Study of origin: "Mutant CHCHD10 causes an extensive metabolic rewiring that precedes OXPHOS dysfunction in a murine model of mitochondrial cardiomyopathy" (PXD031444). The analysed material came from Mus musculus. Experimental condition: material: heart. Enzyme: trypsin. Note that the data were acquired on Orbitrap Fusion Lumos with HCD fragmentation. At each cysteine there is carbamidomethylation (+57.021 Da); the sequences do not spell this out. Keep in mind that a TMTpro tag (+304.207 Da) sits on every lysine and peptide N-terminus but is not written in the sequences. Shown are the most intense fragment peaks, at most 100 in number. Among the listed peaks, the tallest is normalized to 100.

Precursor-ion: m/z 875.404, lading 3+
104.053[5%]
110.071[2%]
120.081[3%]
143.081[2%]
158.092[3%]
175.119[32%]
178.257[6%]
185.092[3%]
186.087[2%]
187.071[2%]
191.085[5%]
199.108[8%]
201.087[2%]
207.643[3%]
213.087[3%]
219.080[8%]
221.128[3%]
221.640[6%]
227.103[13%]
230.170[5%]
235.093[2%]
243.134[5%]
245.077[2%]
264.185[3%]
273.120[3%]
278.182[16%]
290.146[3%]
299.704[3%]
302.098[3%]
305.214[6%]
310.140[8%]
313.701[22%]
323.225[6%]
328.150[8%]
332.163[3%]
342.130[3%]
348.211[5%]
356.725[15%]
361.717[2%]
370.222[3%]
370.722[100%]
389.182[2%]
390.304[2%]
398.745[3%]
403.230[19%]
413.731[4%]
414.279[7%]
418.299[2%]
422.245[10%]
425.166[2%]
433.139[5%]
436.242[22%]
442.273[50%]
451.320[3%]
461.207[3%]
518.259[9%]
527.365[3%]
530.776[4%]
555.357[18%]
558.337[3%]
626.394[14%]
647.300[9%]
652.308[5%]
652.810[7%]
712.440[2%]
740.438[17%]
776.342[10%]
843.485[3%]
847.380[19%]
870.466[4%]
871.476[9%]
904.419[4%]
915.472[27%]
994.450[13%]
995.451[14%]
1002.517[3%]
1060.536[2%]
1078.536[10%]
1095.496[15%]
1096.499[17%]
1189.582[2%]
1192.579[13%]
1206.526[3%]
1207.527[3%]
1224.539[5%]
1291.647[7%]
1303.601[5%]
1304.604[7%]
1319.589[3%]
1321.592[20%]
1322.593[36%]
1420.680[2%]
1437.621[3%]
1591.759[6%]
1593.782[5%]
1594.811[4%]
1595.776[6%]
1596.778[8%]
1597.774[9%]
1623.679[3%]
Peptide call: HLANMMGEDPETFAEEDIDR
Confidence: firm
Modifications: only the fixed ones
Theoretical neutral mass: 2623.1855 Da
Intensity explained: 69%
From protein: Small ribosomal subunit protein uS9m (Mrps9, Q9D7N3)
Residues: 87-106
Species: Mus musculus
Observed mass: 2623.190 Da
Stretches of unproven order: G7-D9
Labelled peaks: 104.053 [imm. M], 110.071 [imm. H], 120.081 [imm. F], 158.092 [y1-NH3+], 175.119 [y1+], 185.092 [internal DP-CO], 186.087 [internal AN], 187.071 [internal GE], 199.108 [internal PE-CO], 201.087 [internal AE], 213.087 [internal DP], 221.640 [b1++], 227.103 [internal PE], 245.077 [internal ED], 273.120 [y2-NH3+], 278.182 [b2++], 290.146 [y2+], 302.098 [internal GED], 305.214 [whole tag], 310.140 [internal PET-H2O], 313.701 [b3++], 328.150 [internal PET], 342.130 [internal EDP], 361.717 [b4-H2O++], 370.722 [b4++], 403.230 [y3+], 414.279 [a1+], 433.139 [internal MGED], 436.242 [b5++], 442.273 [b1+], 518.259 [y4+], 527.365 [a2+], 555.357 [b2+], 626.394 [b3+], 647.300 [y5+], 652.308 [b9++], 652.810 [b9++ iso1], 712.440 [a4+], 740.438 [b4+], 776.342 [y6+], 843.485 [a5+], 847.380 [y7+], 871.476 [b5+], 994.450 [y8+], 995.451 [y8+ iso1], 1002.517 [b6+], 1095.496 [y9+], 1096.499 [y9+ iso1], 1206.526 [y10-H2O+], 1207.527 [y10-H2O+ iso1], 1224.539 [y10+], 1303.601 [b9+], 1304.604 [b9+ iso1], 1321.592 [y11+]